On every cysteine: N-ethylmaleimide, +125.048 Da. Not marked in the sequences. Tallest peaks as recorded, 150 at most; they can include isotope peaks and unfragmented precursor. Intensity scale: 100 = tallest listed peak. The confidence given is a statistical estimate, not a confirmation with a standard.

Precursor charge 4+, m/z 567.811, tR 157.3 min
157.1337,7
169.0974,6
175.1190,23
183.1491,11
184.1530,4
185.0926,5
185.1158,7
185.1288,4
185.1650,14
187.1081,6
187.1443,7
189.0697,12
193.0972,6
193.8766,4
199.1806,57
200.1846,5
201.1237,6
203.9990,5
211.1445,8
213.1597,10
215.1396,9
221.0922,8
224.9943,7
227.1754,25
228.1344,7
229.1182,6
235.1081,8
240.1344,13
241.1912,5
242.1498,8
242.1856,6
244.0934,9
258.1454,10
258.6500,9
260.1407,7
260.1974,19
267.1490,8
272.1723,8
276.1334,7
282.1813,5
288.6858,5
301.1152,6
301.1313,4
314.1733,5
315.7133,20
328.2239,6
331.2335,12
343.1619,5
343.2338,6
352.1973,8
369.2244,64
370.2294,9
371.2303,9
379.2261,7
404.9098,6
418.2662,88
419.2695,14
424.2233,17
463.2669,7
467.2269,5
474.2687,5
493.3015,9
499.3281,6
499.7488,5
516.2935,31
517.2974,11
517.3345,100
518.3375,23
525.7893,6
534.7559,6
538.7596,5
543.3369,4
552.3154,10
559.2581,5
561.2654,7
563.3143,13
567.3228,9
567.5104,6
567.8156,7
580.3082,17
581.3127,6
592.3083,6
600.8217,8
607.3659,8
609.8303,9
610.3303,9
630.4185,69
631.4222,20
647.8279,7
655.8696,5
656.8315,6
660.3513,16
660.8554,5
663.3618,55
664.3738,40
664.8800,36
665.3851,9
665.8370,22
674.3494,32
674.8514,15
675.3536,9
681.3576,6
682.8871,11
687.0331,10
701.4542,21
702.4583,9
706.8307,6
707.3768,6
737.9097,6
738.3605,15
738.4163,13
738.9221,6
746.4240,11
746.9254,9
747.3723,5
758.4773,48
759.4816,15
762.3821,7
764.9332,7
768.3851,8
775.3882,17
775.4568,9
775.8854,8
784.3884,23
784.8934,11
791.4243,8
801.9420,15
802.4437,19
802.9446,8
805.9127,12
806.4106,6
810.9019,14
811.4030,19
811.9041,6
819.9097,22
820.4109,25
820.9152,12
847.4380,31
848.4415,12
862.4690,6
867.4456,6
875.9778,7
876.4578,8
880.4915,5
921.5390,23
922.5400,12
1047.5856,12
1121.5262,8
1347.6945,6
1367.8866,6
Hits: {"LLTDHPKLENGEYGALVSALK": 0.99}
Mods: none
Monoisotopic mass: 2267.2161 Da
Explained intensity: 56%
Bond coverage: 13 of 20
Precursor neutral mass: 2267.215 Da
Order not shown by the fragments: D4-H5, P6-E9, N10-G11, L20-K21
Explained peaks: 157.1337 [int. AL-28] | 169.0974 [int. VS-18] | 185.1288 [int. AL] | 185.1650 [int. LV-28] | 187.1081 [int. VS] | 187.1443 [int. LT-28] | 193.0972 [int. YG-28] | 199.1806 [a(2)] | 200.1846 [a(2) isotope] | 201.1237 [y(4)-17^2] | 213.1597 [int. LV] | 215.1396 [int. LT] | 221.0922 [int. YG] | 227.1754 [b(2)] | 240.1344 [int. VSA-18] | 242.1498 [int. GAL] | 242.1856 [y(2)-18] | 244.0934 [int. EN] | 258.1454 [int. VSA] | 260.1974 [y(2)] | 301.1152 [int. ENG] | 315.7133 [y(6)^2] | 328.2239 [b(3)] | 331.2335 [y(3)] | 371.2303 [y(8)-17^2] | 418.2662 [y(4)] | 419.2695 [y(4) isotope] | 467.2269 [int. LTDH] | 499.3281 [y(5)-18] | 517.3345 [y(5)] | 518.3375 [y(5) isotope] | 525.7893 [y(10)^2] | 552.3154 [a(5)] | 563.3143 [parent-18^4] | 567.8156 [parent^4] | 580.3082 [b(5)] | 581.3127 [b(5) isotope] | 600.8217 [b(11)-18^2] | 609.8303 [b(11)^2] | 610.3303 [b(11)^2 isotope] | 630.4185 [y(6)] | 631.4222 [y(6) isotope] | 665.8370 [b(12)-17^2] | 674.3494 [b(12)^2] | 674.8514 [b(12)^2 isotope] | 675.3536 [b(12)^2 2nd isotope] | 681.3576 [y(19)^3] | 701.4542 [y(7)] | 702.4583 [y(7) isotope] | 747.3723 [b(13)-17^2] | 758.4773 [y(8)] | 759.4816 [y(8) isotope] | 775.3882 [b(14)-18^2] | 775.8854 [b(14)-18^2 isotope] | 784.3884 [b(14)^2] | 784.8934 [b(14)^2 isotope] | 810.9019 [b(15)-18^2] | 811.4030 [b(15)-17^2] | 811.9041 [b(15)-17^2 isotope] | 819.9097 [b(15)^2] | 820.4109 [b(15)^2 isotope] | 820.9152 [b(15)^2 2nd isotope] | 867.4456 [b(16)-18^2] | 876.4578 [b(16)^2] | 921.5390 [y(9)] | 922.5400 [y(9) isotope] | 1047.5856 [b(9)] | 1347.6945 [b(12)]

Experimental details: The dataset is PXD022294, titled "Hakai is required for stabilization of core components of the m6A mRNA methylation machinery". The sample was taken from Drosophila melanogaster. The study asks how the E3 ubiquitin ligase Hakai contributes to the m6A mRNA methyltransferase complex in Drosophila S2R+ cells. Proteome analyses compared Hakai-depleted cells with lacZ dsRNA control cells using SILAC forward and reverse label swaps, and label-free proteomes were acquired for control knockdowns. Experimental condition: strain: S2R+; material: cells; genotype: control knockdown (lacZ dsRNA). The protease here was trypsin. These are HCD spectra acquired on Q Exactive Plus.